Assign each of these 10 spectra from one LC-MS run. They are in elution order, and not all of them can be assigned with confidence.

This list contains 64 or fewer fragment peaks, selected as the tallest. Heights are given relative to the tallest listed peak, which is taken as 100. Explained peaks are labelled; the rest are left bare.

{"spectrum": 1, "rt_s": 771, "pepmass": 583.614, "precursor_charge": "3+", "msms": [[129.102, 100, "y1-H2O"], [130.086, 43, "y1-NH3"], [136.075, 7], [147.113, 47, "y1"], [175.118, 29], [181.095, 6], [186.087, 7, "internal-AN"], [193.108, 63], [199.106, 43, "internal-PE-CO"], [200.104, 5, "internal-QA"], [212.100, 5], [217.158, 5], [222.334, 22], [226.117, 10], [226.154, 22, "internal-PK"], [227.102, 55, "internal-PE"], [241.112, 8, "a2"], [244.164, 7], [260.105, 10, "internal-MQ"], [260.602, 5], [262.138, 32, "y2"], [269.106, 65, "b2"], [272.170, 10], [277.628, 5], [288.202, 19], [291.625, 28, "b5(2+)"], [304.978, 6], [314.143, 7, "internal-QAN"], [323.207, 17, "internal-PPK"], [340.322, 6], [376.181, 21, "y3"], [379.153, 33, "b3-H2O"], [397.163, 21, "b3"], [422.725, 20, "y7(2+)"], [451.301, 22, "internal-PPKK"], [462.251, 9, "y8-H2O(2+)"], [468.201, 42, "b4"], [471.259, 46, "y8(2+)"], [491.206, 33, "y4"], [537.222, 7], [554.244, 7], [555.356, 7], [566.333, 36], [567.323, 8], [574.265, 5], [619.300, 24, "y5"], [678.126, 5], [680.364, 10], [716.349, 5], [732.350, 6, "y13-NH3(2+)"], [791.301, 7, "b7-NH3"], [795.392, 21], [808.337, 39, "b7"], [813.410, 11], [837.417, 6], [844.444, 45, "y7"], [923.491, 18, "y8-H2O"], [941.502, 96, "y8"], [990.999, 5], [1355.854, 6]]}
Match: HMQANPEPPKKN[+0.9840]NDK
Match probability: 95%
Theoretical neutral mass: 1747.8312 Da
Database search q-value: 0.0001
Source protein: Ras suppressor protein 1 (Rsu1, Q01730)
Measured neutral mass: 1747.820 Da

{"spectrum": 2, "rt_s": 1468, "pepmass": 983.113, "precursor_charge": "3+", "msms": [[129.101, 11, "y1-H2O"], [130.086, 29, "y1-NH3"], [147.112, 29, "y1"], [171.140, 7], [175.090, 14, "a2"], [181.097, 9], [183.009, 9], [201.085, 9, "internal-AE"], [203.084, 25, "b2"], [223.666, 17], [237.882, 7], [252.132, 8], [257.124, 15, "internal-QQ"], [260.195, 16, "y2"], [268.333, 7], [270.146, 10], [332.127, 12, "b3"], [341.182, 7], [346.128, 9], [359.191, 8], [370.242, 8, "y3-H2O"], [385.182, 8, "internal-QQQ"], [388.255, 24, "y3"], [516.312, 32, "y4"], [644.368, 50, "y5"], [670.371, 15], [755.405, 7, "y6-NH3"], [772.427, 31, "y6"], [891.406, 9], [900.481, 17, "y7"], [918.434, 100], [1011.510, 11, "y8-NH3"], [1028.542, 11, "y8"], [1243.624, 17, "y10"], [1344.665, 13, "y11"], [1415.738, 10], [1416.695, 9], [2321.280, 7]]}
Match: MAEESSSSSSSSSP[+15.9949]TAATSQQQQQQQLK isolated at M+3
Match probability: 85%
Runners-up: M[+15.9949]AEESSSSSSSSSPTAATSQQQQQQQLK isolated at M+3 5%
The fragments leave the site open.
Theoretical neutral mass: 2943.3000 Da
Source protein: Cullin-4B (Cul4b, A2A432)
Measured neutral mass: 2946.317 Da (M+3 peak)

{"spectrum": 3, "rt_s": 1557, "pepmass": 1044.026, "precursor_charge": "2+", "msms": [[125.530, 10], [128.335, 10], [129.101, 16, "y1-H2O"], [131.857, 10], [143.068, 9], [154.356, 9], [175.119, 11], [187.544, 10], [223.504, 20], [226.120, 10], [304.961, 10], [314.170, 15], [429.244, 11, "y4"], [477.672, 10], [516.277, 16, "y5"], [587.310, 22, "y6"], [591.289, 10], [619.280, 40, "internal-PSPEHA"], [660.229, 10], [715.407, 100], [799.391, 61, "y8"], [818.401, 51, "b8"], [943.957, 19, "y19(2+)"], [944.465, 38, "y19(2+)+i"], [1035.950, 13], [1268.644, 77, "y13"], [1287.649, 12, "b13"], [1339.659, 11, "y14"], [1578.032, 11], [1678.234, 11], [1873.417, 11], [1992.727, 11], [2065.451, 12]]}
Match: AKPSPEHAPTISAPDASGPQK isolated at M+1
Match probability: 90%
Theoretical neutral mass: 2085.0491 Da
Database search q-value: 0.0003
Source protein: Peroxisomal biogenesis factor 19 (Pex19, Q8VCI5)
Measured neutral mass: 2086.037 Da (M+1 peak)

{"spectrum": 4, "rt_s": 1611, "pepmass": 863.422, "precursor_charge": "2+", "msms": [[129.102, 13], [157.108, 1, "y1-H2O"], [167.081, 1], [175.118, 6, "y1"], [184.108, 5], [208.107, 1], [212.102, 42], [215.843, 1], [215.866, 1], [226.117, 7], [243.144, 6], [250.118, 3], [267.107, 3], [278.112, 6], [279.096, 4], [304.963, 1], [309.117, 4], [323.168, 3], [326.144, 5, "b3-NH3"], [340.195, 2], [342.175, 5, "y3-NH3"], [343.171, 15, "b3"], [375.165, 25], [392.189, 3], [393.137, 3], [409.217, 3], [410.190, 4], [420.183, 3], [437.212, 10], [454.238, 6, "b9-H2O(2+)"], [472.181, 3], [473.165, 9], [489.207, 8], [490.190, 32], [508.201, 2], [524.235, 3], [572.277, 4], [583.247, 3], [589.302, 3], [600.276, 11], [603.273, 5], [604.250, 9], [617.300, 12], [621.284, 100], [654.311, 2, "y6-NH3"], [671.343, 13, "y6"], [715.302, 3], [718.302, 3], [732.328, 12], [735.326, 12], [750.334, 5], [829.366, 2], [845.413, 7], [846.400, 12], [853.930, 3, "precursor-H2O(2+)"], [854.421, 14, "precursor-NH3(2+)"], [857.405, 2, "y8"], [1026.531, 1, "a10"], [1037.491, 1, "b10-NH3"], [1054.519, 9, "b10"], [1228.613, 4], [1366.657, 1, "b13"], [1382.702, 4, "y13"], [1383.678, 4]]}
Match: RADLNQGIGEPQSPSR isolated at M+1
Match probability: 25%
Runners-up: RADLN[+0.9840]QGIGEPQSPSR 10%; none of these 65%
Measured neutral mass: 1724.829 Da (M+1 peak)

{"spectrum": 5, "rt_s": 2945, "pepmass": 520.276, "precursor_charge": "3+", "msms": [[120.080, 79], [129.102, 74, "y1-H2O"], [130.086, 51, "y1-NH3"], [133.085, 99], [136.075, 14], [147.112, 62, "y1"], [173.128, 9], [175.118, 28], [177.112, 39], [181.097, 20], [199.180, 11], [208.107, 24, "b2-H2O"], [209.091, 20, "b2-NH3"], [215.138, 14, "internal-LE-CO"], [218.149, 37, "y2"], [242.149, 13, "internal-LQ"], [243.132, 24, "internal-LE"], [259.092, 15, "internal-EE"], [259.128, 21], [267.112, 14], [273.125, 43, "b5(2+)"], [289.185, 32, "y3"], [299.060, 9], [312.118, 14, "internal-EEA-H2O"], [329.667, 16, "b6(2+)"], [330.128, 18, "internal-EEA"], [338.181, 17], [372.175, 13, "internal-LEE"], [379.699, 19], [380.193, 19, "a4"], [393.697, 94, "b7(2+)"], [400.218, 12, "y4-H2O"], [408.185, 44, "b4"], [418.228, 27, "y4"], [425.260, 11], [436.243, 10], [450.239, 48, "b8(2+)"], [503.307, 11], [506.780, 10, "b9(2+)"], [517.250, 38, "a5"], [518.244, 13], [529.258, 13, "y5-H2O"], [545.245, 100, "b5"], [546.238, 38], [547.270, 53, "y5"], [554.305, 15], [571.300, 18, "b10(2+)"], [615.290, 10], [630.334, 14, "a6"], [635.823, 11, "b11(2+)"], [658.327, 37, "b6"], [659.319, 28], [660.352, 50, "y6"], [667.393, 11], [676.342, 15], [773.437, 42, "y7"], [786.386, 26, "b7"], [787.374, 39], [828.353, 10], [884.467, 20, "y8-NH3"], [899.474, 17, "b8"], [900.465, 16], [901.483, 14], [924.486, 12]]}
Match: QPAE[-18.0106]HLQLLEEAAK
Match probability: 80%
Runners-up: none of these 20%
Measured neutral mass: 1557.806 Da

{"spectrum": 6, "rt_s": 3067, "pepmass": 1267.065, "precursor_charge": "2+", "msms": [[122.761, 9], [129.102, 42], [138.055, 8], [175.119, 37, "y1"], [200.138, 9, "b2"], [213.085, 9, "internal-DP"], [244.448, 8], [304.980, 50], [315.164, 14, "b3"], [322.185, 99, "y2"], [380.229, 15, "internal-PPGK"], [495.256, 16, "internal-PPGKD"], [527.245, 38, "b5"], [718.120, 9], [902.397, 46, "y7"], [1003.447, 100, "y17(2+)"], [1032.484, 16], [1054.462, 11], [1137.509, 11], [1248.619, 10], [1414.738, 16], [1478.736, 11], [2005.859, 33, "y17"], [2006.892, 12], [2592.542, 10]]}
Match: AKDPDPPGKDFSPYDYSQSDFR isolated at M+1
Match probability: 90%
Theoretical neutral mass: 2531.1241 Da
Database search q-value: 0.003
Source protein: Exosome complex component 10 (Exosc10, P56960)
Measured neutral mass: 2532.115 Da (M+1 peak)

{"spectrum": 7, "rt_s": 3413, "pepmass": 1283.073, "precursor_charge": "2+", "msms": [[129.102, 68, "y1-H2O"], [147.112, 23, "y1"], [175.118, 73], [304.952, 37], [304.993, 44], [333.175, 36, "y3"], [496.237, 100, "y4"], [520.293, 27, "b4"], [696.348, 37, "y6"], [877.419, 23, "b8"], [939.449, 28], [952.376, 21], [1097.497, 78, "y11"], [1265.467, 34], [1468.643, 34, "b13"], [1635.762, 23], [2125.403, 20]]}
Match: KFMIQGGDFSNQN[+0.9840]GTGGESIYGEK
Match probability: 90%
Theoretical neutral mass: 2564.1489 Da
Source protein: Peptidyl-prolyl cis-trans isomerase D (Ppid, Q9CR16)
Measured neutral mass: 2564.131 Da

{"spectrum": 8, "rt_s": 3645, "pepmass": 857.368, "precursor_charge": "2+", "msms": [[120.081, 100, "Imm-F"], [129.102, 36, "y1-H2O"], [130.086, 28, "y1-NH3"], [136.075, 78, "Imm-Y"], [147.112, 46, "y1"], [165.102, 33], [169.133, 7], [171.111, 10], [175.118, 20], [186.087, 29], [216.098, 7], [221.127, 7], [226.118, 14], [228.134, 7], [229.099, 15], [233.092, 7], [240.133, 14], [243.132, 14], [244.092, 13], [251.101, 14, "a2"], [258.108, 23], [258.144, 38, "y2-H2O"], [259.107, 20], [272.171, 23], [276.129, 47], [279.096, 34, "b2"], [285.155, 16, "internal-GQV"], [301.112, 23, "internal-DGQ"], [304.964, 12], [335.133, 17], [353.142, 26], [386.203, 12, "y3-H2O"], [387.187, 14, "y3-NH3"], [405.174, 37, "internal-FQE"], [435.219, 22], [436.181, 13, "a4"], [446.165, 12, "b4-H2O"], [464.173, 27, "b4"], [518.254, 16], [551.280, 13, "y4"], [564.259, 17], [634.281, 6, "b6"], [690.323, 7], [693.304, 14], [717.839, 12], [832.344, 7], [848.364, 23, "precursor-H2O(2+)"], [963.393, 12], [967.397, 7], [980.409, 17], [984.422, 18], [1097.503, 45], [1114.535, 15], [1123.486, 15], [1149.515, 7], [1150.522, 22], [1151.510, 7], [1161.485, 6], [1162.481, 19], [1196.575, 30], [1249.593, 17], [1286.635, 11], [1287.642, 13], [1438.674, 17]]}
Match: YDGQVAVFGSDFQEK plus an aluminium ion in place of three protons (+23.958 Da), site not determined
Match probability: 40%
Runners-up: none of these 60%
Measured neutral mass: 1712.721 Da

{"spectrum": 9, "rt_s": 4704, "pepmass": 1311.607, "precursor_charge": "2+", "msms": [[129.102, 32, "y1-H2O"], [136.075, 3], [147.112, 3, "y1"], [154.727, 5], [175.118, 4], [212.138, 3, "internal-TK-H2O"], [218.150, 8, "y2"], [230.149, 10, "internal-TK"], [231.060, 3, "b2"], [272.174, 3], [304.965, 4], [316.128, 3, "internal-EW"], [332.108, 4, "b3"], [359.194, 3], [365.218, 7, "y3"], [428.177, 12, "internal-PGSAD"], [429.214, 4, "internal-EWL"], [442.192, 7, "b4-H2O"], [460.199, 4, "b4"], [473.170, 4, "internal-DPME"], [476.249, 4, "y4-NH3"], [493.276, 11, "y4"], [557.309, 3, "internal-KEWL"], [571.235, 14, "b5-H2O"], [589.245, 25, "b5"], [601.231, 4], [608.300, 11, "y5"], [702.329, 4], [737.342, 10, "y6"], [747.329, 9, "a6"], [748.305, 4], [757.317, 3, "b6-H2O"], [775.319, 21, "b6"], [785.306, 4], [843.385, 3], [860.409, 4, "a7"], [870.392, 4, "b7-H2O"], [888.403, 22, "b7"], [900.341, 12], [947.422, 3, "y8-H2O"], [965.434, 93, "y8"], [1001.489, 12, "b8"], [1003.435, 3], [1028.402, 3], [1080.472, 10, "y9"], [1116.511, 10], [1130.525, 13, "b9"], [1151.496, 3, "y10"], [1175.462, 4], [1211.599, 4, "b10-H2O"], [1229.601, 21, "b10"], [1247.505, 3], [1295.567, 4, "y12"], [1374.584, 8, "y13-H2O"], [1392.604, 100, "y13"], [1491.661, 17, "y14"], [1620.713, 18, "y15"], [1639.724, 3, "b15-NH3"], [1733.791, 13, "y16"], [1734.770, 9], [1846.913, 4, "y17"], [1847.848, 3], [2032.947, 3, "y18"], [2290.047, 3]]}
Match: DDTKEWLIEVPGSADPMEDQFAK isolated at M+1
Match probability: 99%
Theoretical neutral mass: 2620.2003 Da
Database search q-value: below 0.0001
Source protein: Ribosome biogenesis regulatory protein homolog (Rrs1, Q9CYH6)
Measured neutral mass: 2621.199 Da (M+1 peak)

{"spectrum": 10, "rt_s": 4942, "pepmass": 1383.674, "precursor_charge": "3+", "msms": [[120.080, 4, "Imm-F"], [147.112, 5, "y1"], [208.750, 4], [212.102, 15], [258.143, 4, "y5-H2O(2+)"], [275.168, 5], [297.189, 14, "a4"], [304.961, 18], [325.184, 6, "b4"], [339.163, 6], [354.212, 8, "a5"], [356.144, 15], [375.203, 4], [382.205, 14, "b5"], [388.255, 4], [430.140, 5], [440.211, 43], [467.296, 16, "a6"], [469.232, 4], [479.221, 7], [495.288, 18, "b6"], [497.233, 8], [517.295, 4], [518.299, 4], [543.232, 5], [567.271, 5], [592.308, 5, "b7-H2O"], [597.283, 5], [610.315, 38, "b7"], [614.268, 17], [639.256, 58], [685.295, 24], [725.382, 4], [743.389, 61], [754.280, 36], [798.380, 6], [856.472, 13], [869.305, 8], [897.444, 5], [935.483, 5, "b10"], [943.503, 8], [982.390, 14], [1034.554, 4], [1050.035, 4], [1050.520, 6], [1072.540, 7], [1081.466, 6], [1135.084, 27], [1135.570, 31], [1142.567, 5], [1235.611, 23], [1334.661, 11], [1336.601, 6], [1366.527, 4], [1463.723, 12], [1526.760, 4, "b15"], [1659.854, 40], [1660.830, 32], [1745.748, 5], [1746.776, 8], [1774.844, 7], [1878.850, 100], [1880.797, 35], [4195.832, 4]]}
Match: LGPGGLDPVEVYESLPEELQKC[+57.0215]FDVKDVQMLQ[+0.9840]DAISK isolated at M+1
Match probability: 15%
Runners-up: LGPGGLDPVEVYESLPEELQKC[+57.0215]FDVKDVQ[+0.9840]MLQDAISK isolated at M+1 15%; LGPGGLDPVEVYESLPEELQ[+0.9840]KC[+57.0215]FDVKDVQMLQDAISK isolated at M+1 15%; LGPGGLDPVEVYESLPEELQKC[+57.0215]FDVKDVQMLQDAISK isolated at M+2 10%; none of these 45%
Deamidation and a 13C precursor both add about 1 Da.
Measured neutral mass: 4148.000 Da (M+1 peak)

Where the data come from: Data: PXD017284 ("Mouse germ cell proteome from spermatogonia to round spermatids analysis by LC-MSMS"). The sample is from Mus musculus. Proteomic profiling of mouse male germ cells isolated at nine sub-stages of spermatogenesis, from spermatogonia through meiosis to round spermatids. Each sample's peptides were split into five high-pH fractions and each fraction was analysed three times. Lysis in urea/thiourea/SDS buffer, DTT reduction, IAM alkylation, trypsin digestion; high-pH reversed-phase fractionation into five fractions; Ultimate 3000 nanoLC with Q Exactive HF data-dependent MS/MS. Conditions of this sample: material: male germ cells; fraction: fraction 1. Proteins were subjected to digestion with trypsin. Instrument = Q Exactive HF; fragmentation = HCD.